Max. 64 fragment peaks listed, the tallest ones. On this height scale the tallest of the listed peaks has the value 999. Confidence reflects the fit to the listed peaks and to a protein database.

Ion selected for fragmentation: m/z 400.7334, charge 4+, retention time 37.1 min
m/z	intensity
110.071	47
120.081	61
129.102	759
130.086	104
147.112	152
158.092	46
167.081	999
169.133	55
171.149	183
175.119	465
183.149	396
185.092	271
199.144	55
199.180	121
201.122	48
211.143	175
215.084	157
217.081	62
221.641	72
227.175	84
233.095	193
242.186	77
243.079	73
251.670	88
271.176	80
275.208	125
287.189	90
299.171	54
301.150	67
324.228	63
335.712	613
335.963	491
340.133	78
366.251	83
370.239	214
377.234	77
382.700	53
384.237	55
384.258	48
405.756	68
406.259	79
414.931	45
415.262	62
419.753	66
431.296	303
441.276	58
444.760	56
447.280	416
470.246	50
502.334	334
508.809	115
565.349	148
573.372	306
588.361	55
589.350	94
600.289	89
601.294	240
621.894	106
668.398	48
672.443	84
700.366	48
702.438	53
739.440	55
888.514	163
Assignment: EMPLLKSEVAAGVKK
Estimated confidence: 99%
Monoisotopic mass: 1598.9066 Da | Explained intensity: 51% | Bond coverage: 11 of 14 | Protein: Exosome complex component 10 (EXOSC10, Q01780) | Residues: 578-592 | Neutral mass: 1598.904 Da | Order not shown by the fragments: E1-M2, S7-E8, G12-V13
Peak identities:
| m/z | ion |
|---|---|
| 129.10 | y1-H2O |
| 335.71 | y13(4+) |
| 335.96 | y13(4+) M+1 |
| 447.28 | y13(3+) |
| 502.33 | y5 |
| 573.37 | y6 |
| 431.30 | y4 |
| 233.10 | a2 |
| 888.51 | y9 |
| 147.11 | y1 |
| 565.35 | y11(2+) |
| 275.21 | y2 |
| 508.81 | y10(2+) |
| 621.89 | y12(2+) |
| 130.09 | y1-NH3 |
| 287.19 | y6(2+) |
| 251.67 | y5(2+) |
| 672.44 | y7 |
| 340.13 | b3-H2O |
| 377.23 | y11(3+) |
| 243.08 | b2-H2O |
| 324.23 | int PLL |
| 415.26 | y12(3+) M+1 |
| 444.76 | y9(2+) |
| 299.17 | int VAAG |
| 668.40 | int PLLKSE |
| 414.93 | y12(3+) |

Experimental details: The sample originates from Homo sapiens. Digestion of the proteins employed trypsin. Peptide fragmentation: HCD.